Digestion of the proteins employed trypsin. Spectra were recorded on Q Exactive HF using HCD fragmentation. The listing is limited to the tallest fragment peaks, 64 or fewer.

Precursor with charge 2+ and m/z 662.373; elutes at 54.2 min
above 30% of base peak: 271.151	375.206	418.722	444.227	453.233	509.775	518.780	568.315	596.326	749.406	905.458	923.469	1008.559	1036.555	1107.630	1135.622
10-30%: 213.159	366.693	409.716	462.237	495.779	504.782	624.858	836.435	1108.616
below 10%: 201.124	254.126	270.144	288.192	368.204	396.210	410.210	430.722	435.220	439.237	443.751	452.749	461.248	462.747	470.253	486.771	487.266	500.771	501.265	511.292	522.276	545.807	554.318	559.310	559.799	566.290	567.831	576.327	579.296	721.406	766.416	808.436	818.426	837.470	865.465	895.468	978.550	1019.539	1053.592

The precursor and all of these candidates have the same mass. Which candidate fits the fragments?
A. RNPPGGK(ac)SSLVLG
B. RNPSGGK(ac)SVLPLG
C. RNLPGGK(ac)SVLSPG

(A)

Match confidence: secure, 99%
Ion assignments:
y3+: 288.192
y11+: 1053.592
b2+: 271.151
b3+: 368.204
b5+: 522.276
b6+: 579.296
b7+: 749.406
b7++: 375.206
b8+: 836.435
b8++: 418.722
b9+: 923.469
b9++: 462.237
b10+: 1036.555
b10++: 518.780
b11+: 1135.622
b11++: 568.315
b12++: 624.858
b2-NH3+: 254.126
b7-NH3++: 366.693
b8-H2O+: 818.426
b8-H2O++: 409.716
b8-NH3++: 410.210
b9-H2O+: 905.458
b9-H2O++: 453.233
b10-H2O++: 509.775
b11-H2O++: 559.310
b11-NH3++: 559.799
a7+: 721.406
a9+: 895.468
a10+: 1008.559
a11+: 1107.630
internal-SL: 201.124
internal-LV: 213.159
internal-PPGGK(ac)S: 566.290